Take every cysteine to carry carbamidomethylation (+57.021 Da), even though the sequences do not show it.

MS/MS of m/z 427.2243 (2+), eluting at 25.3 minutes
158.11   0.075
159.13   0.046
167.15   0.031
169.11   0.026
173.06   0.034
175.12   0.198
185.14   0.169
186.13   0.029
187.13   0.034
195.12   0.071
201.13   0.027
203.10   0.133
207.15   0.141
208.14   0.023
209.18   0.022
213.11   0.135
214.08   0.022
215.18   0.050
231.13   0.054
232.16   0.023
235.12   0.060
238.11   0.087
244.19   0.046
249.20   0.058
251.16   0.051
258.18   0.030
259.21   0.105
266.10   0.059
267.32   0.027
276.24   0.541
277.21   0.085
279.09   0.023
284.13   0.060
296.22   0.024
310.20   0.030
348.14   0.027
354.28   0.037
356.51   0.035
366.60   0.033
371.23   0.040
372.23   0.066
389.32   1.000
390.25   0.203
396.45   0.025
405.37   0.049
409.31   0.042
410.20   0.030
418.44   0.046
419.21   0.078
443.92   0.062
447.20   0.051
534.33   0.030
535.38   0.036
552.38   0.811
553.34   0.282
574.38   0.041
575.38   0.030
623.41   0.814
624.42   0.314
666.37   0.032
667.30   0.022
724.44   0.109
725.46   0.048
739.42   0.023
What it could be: {"ETAYLTR": "99%"}
Molecular formula: C37H60N10O13; Theoretical neutral mass: 852.4341 Da; Error: -0.1 ppm; Bonds covered: 6 of 6; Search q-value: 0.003; Residues whose order the peaks leave open: none
Peak identities:
- y1 +R, 175.12
- y2 +T, 276.24
- y3 +L, 389.32
- y4 +Y, 552.38
- y5 +A, 623.41
- y6 +T, 724.44
- b2 +ET, 231.13
- y1-NH3, 158.11
- y2-H2O, 258.18
- y2-NH3, 259.21
- y3-NH3, 372.23
- y4-H2O, 534.33
- y4-NH3, 535.38
- b2-H2O, 213.11
- b3-H2O, 284.13
- b4-H2O, 447.20
- a2, 203.10
- y3 13C, 390.25
- y4 13C, 553.34
- y5 13C, 624.42
- y6 13C, 725.46

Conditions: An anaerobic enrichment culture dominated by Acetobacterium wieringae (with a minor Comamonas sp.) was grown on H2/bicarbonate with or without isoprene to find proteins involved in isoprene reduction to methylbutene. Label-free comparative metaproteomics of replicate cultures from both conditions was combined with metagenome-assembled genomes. Recorded for this sample: organism: enrichment culture (Acetobacterium wieringae and Comamonas sp.); material: cells; medium: H2/bicarbonate minimal medium; treatment: isoprene; time: 10 days. Digestion: trypsin. Instrument used: Orbitrap Fusion Lumos. Fragmentation used: HCD. MS2 resolution: low (0.5 m/z tolerance).